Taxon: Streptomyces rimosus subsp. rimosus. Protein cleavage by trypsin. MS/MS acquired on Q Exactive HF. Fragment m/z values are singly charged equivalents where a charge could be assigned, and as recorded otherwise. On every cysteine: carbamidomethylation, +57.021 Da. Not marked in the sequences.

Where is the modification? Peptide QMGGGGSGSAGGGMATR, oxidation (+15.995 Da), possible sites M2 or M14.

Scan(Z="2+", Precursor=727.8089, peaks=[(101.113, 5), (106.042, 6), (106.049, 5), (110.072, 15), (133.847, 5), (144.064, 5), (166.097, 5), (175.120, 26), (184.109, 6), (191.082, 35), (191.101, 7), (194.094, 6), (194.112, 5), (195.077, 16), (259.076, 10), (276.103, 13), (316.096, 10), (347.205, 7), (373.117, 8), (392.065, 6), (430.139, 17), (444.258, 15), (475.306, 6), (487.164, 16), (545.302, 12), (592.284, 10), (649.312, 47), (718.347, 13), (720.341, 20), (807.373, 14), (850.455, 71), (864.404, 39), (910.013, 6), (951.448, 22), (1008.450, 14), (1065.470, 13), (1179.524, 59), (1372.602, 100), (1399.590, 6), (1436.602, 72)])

The modified site is M2, giving QM[+15.9949]GGGGSGSAGGGMATR. Ion(s) y7 at 649.312, y10 at 864.404 and y15 at 1179.524: match for M2, no match for M14.

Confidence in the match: 99%
Peak assignments:
- 175.120: y1
- 259.076: b2-NH3
- 276.103: b2
- 316.096: b3-NH3
- 347.205: y3
- 373.117: b4-NH3
- 430.139: b5-NH3
- 487.164: b6-NH3
- 592.284: y6
- 649.312: y7
- 720.341: y8
- 807.373: y9
- 864.404: y10
- 951.448: y11
- 1008.450: y12
- 1065.470: y13
- 1179.524: y15